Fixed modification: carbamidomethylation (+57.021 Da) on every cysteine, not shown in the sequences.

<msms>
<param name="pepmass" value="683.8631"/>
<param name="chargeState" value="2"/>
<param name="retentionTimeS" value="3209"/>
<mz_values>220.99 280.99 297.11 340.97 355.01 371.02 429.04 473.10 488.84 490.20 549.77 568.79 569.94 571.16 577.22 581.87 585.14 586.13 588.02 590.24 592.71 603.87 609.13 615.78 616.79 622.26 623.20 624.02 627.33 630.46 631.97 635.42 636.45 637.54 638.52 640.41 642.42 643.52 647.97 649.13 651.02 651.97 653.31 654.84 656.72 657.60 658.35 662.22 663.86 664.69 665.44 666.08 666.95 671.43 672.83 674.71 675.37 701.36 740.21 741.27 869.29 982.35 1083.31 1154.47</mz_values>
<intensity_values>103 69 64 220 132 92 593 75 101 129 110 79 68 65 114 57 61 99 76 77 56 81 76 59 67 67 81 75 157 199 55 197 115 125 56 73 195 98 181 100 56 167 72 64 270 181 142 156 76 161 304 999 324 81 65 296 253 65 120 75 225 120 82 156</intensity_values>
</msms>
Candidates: {"VLATLEYSSQQK": "99%"}
Bonds covered: 7 of 11 | Source protein: Dynein axonemal intermediate chain 4 (PIBRA_LOCUS12883, A0A9P0XJW9) | Location: 308-319 | Order taken from the database: V1-L2, S9-K12
Assigned peaks: 473.10 y4-NH3, 490.20 y4, 568.79 y10-H2O++, 577.22 y5, 627.33 b6, 674.71 parent-H2O++, 740.21 y6, 741.27 y6 M+1, 869.29 y7, 982.35 y8, 1083.31 y9, 1154.47 y10

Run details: Sample species: Pieris rapae rapae. Sample details: health: wild-caught adult male. Digestion enzyme: trypsin. Instrument used: Orbitrap Fusion Lumos. Fragmentation used: CID. The fragment scans are low resolution (about ±0.5 m/z).